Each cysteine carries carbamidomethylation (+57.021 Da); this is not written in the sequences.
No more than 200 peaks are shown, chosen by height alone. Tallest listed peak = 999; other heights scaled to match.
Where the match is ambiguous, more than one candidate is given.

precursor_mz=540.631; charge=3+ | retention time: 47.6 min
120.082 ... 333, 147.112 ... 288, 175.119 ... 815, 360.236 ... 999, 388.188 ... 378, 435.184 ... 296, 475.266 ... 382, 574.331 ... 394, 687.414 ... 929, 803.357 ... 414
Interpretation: QFVNHGHILVDGKR, probability 0.90
Mods: none | Elemental formula: C72H114N24O19 | Theoretical neutral mass: 1618.8692 Da | Explained intensity: 82% | Organism: Streptococcus pneumoniae | Precursor neutral mass: 1618.871 Da | Residues whose order the peaks leave open: Q1-I8, G12-K13
Peak annotations: Imm-F 120.08 | y_1 175.12 | y_3 360.24 | y_4 475.27 | y_5 574.33 | y_6 687.41 | b_7-NH3 803.36

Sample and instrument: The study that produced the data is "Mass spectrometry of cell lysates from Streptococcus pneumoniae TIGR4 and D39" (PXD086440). The study covers Streptococcus pneumoniae TIGR4 and Streptococcus pneumoniae D39. Experimental condition: strain: TIGR4; genotype: wild type; material: cell lysate; extract: size-exclusion fractions 4-5, >10 kDa, SDS-PAGE band. enzyme=trypsin. The instrument in this experiment was Q Exactive HF.